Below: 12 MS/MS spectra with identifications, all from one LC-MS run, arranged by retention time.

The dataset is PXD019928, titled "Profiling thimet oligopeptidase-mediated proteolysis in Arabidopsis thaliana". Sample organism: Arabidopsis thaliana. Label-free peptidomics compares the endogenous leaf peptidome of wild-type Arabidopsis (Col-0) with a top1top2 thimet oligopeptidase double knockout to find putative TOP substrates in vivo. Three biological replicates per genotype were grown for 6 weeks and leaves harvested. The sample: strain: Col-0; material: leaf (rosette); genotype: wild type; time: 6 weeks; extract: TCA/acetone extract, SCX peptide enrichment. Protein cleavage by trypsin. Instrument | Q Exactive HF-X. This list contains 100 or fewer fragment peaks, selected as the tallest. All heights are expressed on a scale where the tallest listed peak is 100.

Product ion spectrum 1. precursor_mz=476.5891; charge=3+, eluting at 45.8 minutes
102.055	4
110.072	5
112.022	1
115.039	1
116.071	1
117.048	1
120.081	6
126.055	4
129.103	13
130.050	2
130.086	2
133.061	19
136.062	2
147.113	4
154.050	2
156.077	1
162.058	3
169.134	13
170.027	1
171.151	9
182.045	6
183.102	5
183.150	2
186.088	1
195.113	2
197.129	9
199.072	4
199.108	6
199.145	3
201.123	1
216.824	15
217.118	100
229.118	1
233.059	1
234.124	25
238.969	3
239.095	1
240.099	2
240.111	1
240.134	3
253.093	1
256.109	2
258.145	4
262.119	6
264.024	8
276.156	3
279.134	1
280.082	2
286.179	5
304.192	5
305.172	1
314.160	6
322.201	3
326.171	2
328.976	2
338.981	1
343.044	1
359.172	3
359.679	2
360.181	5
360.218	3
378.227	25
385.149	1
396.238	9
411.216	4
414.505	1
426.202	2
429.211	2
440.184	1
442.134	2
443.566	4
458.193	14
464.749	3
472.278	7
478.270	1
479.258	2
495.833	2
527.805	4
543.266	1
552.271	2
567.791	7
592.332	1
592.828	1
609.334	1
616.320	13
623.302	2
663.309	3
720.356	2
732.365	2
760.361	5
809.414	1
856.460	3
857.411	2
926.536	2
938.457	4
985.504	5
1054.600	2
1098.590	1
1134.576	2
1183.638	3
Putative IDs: {"VPPPVEEAHPVEK": "99%"}
Precursor mass error: -0.1 ppm | Cleavage: one end was not made by the enzyme
Explained peaks:
immonium E: 102.055
immonium H: 110.072
y1-18: 129.103
y1-17: 130.086
y1: 147.113
a2: 169.134
b2: 197.129
y2-18: 258.145
y2: 276.156
y5(2+): 305.172
y11(3+): 411.216
y12(3+): 443.566
y4: 472.278
y10(2+): 567.791
y5: 609.334
y11(2+): 616.320
y7: 809.414
y8: 938.457
y10: 1134.576

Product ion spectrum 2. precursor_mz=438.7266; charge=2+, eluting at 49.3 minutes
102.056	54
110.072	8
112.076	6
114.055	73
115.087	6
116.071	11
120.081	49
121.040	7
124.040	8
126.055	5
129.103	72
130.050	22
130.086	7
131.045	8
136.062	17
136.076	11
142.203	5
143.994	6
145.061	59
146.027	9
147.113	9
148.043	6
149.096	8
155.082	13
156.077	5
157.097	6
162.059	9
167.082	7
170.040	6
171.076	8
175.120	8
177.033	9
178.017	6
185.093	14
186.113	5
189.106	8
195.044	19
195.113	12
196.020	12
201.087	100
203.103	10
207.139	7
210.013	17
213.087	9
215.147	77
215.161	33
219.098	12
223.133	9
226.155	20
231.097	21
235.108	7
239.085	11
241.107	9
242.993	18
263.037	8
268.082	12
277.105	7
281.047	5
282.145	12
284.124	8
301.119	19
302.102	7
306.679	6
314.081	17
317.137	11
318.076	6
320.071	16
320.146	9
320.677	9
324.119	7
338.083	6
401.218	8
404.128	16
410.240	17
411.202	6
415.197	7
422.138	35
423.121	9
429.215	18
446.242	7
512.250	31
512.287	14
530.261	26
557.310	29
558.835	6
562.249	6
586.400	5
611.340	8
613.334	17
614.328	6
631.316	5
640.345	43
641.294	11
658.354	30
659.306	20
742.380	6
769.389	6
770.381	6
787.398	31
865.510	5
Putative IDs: {"KPPSFTEA": "95%"}
Precursor mass error: -0.3 ppm | Cleavage: one end was not made by the enzyme
Explained peaks:
immonium E: 102.056
immonium F: 120.081
y2-18: 201.087
y2: 219.098
b2: 226.155
int PPS: 282.145
y3: 320.146
b6-18(2+): 320.677
b4: 410.240
int PPSF: 429.215
int PPSFT: 530.261
b5: 557.310
int PSFTE: 562.249
b6-18: 640.345
b6: 658.354
int PPSFTE: 659.306
b7-18: 769.389
b7-17: 770.381
b7: 787.398

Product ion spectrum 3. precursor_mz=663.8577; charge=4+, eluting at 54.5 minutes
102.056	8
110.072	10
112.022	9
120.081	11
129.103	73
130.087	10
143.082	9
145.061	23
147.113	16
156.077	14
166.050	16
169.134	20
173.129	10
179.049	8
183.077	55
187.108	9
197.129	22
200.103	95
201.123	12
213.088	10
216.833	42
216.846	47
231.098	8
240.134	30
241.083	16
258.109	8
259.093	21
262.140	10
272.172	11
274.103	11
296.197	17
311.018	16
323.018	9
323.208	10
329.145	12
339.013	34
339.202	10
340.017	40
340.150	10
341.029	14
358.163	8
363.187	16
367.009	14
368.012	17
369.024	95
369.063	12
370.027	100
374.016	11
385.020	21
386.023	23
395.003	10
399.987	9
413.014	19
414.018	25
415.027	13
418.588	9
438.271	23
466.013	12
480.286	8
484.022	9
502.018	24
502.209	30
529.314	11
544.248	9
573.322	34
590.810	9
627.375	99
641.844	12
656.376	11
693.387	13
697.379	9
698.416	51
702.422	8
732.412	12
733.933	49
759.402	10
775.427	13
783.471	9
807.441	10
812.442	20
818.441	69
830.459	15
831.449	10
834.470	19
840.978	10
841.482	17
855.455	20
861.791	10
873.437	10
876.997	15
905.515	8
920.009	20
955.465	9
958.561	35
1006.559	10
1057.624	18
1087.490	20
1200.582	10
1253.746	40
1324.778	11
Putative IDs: {"AQEEVQ[Deamidated]KSADVAAAPVVKEKPITDK": "95%"}
Precursor mass error: -0.0 ppm
Explained peaks:
immonium E: 102.056
y1-18: 129.103
y1-17: 130.087
y1: 147.113
b2-17: 183.077
b2: 200.103
int AAP: 240.134
y2: 262.140
int SAD: 274.103
int PVV: 296.197
b3: 329.145
int AAPV: 339.202
int EEV-18: 340.150
int EEV: 358.163
y3: 363.187
y11(3+): 418.588
y9(2+): 529.314
b10(2+): 544.248
y5: 573.322
y11(2+): 627.375
y19(3+): 656.376
y13(2+): 698.416
y21(3+): 732.412
y14(2+): 733.933
y22(3+): 775.427
y15(2+): 783.471
y7-18: 812.442
y23(3+): 818.441
y7: 830.459
y16(2+): 840.978
y16(2+) M+1: 841.482
y18(2+): 920.009
y8: 958.561
y9: 1057.624
b10: 1087.490
y11: 1253.746
y12: 1324.778

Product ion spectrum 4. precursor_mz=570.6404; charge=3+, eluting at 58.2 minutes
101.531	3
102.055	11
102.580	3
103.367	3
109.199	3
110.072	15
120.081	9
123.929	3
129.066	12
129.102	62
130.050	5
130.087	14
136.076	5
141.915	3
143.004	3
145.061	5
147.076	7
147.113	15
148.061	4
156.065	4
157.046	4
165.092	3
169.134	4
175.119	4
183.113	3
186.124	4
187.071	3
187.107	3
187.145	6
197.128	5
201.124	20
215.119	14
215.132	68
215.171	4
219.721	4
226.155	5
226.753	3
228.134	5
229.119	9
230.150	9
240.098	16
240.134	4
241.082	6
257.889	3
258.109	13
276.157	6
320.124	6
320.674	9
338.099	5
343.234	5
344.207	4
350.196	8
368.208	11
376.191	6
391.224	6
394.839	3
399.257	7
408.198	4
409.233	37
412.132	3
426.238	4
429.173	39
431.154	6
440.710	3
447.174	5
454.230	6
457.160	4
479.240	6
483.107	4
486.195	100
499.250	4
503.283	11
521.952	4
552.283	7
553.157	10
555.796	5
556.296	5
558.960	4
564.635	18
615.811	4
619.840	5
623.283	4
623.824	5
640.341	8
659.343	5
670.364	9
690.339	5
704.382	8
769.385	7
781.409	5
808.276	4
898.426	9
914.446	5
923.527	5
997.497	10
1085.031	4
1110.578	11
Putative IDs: {"EQLTKLVEEHGAVEK": "99%"}
Precursor mass error: -0.1 ppm | Cleavage: one end was not made by the enzyme
Explained peaks:
a1: 102.055
immonium H: 110.072
y1-18: 129.102
y1-17: 130.087
y1: 147.113
y4-17(2+): 215.119
int GAV: 228.134
b2-18: 240.098
b2-17: 241.082
b2: 258.109
y2: 276.157
y6(2+): 320.674
int LTK: 343.234
y7-18(2+): 376.191
y8-18(2+): 440.710
b4-18: 454.230
y9(2+): 499.250
y5: 503.283
y10(2+): 555.796
y10(2+) M+1: 556.296
parent-18(3+): 564.635
y11(2+): 619.840
b11-18(2+): 623.824
y6: 640.341
b12-18(2+): 659.343
y12(2+): 670.364
y7: 769.385
y8: 898.426
b8-18: 923.527
y9: 997.497
y10: 1110.578

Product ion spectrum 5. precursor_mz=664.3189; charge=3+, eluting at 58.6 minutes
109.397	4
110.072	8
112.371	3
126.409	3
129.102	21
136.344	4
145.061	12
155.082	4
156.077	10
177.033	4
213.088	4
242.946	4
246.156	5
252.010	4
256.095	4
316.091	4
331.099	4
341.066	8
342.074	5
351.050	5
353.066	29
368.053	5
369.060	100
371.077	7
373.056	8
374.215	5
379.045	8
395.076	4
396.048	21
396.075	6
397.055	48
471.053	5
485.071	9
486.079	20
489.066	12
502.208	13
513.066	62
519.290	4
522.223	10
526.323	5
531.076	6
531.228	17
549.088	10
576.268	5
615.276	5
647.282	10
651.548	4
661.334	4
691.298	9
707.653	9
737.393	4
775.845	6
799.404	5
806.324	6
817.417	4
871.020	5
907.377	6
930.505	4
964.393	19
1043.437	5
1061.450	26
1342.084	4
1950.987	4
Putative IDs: {"VGPPPAPSGGLPGTDN[Deamidated]SDQAR": "98%"}
Precursor mass error: -2.2 ppm
Explained peaks:
a2: 129.102
y2: 246.156
y3: 374.215
b6: 519.290
y10-18(2+): 522.223
y10(2+): 531.228
y5: 576.268
y6: 691.298
b10-18: 799.404
y7: 806.324
b10: 817.417
y8: 907.377
b11: 930.505
y9: 964.393
y10-18: 1043.437
y10: 1061.450

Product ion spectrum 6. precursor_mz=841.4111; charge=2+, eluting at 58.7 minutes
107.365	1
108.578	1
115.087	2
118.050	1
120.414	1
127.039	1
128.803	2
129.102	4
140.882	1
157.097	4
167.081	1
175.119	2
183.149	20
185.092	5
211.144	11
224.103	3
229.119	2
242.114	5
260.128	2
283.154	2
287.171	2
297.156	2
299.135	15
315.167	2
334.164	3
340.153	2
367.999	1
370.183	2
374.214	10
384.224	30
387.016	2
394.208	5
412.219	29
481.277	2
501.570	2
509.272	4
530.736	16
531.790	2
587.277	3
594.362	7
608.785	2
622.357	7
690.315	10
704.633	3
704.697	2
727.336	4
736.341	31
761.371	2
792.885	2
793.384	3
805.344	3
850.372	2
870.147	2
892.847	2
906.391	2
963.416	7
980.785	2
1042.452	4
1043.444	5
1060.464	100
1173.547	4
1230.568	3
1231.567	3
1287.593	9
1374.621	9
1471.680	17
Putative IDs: {"PLPSGGLPGTDNSDQAR": "99%"}
Precursor mass error: +0.5 ppm | Cleavage: one end was not made by the enzyme
Explained peaks:
int PS-28: 157.097
int PS-18: 167.081
y1: 175.119
a2: 183.149
int PS: 185.092
b2: 211.144
int PSG-18: 224.103
int PSG: 242.114
int PSGG: 299.135
int SGGL: 315.167
y3: 374.214
int PSGGL: 412.219
a6: 481.277
b6: 509.272
y10(2+): 530.736
y11(2+): 587.277
a7: 594.362
b7: 622.357
y6: 690.315
y15-18(2+): 727.336
y15(2+): 736.341
y16(2+): 792.885
y16(2+) M+1: 793.384
y7: 805.344
y8: 906.391
y9: 963.416
y10-18: 1042.452
y10-17: 1043.444
y10: 1060.464
y11: 1173.547
y12: 1230.568
y12 M+1: 1231.567
y13: 1287.593
y14: 1374.621
y15: 1471.680

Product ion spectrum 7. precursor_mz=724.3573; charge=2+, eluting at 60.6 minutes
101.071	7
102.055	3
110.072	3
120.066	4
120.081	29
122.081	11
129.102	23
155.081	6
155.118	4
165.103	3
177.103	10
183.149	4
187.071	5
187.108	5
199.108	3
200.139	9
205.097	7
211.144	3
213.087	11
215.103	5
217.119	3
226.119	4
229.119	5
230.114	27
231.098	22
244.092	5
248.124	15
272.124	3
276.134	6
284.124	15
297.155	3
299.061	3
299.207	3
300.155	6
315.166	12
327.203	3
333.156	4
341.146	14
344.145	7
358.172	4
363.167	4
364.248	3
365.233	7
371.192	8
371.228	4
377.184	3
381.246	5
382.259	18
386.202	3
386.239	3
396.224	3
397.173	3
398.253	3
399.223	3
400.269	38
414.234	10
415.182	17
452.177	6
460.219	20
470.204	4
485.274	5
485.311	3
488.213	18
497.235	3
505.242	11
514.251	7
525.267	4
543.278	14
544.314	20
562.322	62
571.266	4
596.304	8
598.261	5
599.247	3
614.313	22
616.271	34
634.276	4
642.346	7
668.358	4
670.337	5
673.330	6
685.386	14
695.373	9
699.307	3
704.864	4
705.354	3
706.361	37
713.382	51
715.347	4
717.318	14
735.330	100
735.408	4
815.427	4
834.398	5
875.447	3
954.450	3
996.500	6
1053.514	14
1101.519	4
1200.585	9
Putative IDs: {"AKDVEAVPGEGFQT": "99%"}
Precursor mass error: +0.7 ppm | Cleavage: one end was not made by the enzyme
Explained peaks:
immonium Q: 101.071
y1-18: 102.055
y1: 120.066
immonium F: 120.081
b2: 200.139
y2-18: 230.114
y2-17: 231.098
int GEG: 244.092
y2: 248.124
int PGE: 284.124
b3-18: 297.155
int VEA: 300.155
b3: 315.166
int GFQ: 333.156
int PGEG: 341.146
int DVE: 344.145
y3-18: 377.184
a4: 386.239
b4-18: 396.224
int VEAV: 399.223
b4: 414.234
int DVEA: 415.182
int PGEGF: 488.213
b5-18: 525.267
b5: 543.278
b6-18: 596.304
b6: 614.313
int PGEGFQ: 616.271
a7: 685.386
b7-18: 695.373
b7: 713.382
parent-18(2+): 715.347
y7-18: 717.318
y7: 735.330
y8: 834.398
b10: 996.500
b11: 1053.514
b12: 1200.585

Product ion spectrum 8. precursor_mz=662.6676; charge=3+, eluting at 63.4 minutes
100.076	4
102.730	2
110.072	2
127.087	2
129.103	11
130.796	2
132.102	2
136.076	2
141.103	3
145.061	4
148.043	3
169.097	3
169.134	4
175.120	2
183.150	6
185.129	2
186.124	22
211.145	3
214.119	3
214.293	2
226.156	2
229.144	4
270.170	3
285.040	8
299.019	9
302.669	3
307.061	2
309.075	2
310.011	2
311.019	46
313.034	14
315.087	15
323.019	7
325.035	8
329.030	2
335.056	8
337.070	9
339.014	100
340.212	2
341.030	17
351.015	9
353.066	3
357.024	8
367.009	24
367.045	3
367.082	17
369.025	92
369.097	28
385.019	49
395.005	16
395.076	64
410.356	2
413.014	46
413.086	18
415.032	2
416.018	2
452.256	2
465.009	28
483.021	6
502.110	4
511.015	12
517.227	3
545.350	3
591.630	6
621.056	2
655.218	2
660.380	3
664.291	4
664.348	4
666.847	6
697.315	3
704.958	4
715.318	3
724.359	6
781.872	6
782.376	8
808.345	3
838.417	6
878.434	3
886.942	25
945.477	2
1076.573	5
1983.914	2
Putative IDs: {"NVPLDDNQTITDDTRIR": "90%"}
Precursor mass error: -0.2 ppm | Cleavage: one end was not made by the enzyme
Explained peaks:
y1: 175.120
a2: 186.124
b2: 214.119
y4: 545.350
y15(3+): 591.630
y5: 660.380
y11(2+): 666.847
y12(2+): 724.359
y13(2+): 781.872
y13(2+) M+1: 782.376
y14(2+): 838.417
y15-17(2+): 878.434
y15(2+): 886.942

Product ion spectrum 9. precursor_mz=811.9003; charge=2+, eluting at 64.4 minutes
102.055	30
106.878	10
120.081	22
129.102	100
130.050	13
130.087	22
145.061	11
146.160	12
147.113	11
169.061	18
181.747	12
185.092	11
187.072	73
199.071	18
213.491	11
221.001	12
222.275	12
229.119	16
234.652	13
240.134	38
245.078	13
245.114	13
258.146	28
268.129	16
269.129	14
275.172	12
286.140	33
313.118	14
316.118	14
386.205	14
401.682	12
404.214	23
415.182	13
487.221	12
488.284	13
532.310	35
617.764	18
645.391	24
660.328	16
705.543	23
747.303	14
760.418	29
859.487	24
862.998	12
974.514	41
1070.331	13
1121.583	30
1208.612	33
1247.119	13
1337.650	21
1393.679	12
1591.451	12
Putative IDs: {"EGVESFDVDIKEQK": "99%"}
Precursor mass error: +1.5 ppm | Cleavage: one end was not made by the enzyme
Explained peaks:
a1: 102.055
immonium F: 120.081
y1-18: 129.102
y1-17: 130.087
y1: 147.113
b2-18: 169.061
b2: 187.072
int VE: 229.119
a3: 258.146
b3-18: 268.129
y2: 275.172
b3: 286.140
y3-18: 386.205
y3: 404.214
b4: 415.182
y4: 532.310
y5: 645.391
y11-18(2+): 660.328
y6: 760.418
y7: 859.487
y8: 974.514
y9: 1121.583
y10: 1208.612
y11: 1337.650

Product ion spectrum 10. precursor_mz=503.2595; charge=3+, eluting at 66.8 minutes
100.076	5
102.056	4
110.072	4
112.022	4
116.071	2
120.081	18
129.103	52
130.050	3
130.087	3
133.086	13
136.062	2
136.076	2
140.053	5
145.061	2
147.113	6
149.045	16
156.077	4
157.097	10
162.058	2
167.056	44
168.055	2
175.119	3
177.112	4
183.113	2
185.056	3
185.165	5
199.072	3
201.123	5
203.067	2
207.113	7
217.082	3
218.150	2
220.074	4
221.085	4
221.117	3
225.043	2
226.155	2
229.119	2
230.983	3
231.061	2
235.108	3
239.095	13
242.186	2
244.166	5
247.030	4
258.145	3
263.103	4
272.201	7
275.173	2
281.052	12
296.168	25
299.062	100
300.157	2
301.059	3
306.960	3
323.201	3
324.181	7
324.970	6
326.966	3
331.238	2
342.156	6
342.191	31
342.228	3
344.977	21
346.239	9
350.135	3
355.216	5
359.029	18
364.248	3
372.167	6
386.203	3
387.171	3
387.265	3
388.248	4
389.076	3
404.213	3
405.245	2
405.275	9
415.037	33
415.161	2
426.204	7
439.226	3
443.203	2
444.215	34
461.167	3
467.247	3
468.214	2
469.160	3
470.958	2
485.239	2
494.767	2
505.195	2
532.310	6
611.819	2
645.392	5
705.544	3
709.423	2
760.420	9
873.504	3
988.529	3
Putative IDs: {"GVESFDIDIKEQK": "99%"}
Precursor mass error: +0.1 ppm | Cleavage: one end was not made by the enzyme
Explained peaks:
immonium E: 102.056
immonium F: 120.081
a2: 129.103
y1-17: 130.087
y1: 147.113
b2: 157.097
a3: 258.145
y2: 275.173
y5(2+): 323.201
y3-18: 386.203
y3: 404.213
y8(2+): 494.767
y4: 532.310
y10(2+): 611.819
y5: 645.392
y6: 760.420
y7: 873.504
y8: 988.529

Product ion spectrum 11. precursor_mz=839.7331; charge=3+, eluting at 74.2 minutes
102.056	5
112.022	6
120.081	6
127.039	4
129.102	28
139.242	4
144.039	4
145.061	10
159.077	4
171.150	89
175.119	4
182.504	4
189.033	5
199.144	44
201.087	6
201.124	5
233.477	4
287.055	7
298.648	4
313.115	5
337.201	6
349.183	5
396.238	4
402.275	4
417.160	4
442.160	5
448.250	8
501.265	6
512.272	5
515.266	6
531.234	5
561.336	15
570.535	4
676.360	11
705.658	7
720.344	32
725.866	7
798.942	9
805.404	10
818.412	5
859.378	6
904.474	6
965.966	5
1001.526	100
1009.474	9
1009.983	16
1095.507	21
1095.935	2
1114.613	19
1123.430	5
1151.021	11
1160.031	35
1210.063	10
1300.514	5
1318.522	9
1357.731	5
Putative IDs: {"VVEGDSAEEDEN[Deamidated]KLPVEDIVSSR": "98%"}
Precursor mass error: +0.4 ppm
Explained peaks:
immonium E: 102.056
int SA: 159.077
a2: 171.150
y1: 175.119
b2: 199.144
int AE: 201.087
y3: 349.183
int SAEE: 417.160
y4: 448.250
y9(2+): 501.265
y5: 561.336
y6: 676.360
y7: 805.404
y8: 904.474
y17(2+): 965.966
y9: 1001.526
y18(2+): 1009.474
y18(2+) M+1: 1009.983
y20(2+): 1095.507
y10: 1114.613
y21-18(2+): 1151.021
y21(2+): 1160.031
y12: 1357.731

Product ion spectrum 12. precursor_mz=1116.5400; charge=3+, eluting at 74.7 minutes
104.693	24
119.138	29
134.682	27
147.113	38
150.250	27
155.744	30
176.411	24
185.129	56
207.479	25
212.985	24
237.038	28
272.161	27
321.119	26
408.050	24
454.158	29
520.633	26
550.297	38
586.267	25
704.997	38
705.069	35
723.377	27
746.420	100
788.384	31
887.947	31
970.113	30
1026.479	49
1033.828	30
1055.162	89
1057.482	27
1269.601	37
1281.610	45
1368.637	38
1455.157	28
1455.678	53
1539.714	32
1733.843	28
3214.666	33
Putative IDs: {"LASPAFSEASKKAQEAM[Oxidation]QSSGFDSEPVFNAAK as its M+1 isotope": "85%"}
Explained peaks:
y1: 147.113
b2: 185.129
b3: 272.161
y5: 550.297
y7: 746.420
y12: 1281.610
y13: 1368.637
y14: 1455.678